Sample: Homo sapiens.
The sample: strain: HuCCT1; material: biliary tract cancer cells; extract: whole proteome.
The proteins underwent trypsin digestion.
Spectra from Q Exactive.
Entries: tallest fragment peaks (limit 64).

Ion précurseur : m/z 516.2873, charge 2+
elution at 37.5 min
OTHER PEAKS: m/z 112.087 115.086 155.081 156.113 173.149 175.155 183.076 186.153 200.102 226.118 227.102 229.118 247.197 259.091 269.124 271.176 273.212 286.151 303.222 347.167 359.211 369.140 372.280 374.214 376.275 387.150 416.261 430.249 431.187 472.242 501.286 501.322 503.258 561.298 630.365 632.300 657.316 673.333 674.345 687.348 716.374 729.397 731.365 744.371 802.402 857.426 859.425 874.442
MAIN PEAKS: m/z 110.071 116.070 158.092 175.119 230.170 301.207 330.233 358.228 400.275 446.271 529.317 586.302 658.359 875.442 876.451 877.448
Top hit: [TMT6plex]-AVQ[Deamidated]EAQR
ID confidence: favoured, 80%
Close rivals: [TMT6plex]-ADLEAQR, outside chance, 20%
Another sequence also explains some of the peaks.
Neutral mass: 1030.560 Da
Assigned peaks (top candidate): y1 = 175.119, y3 = 374.214, y4 = 503.258, y5 = 632.300, y6 = 731.365, b1 = 301.207, b2 = 400.275, b3 = 529.317, b4 = 658.359, b5 = 729.397, y1-NH3 = 158.092, y2-NH3 = 286.151, a1 = 273.212, a2 = 372.280, a3 = 501.322, a4 = 630.365, Imm-R-NH3 = 112.087, tag ion = 230.170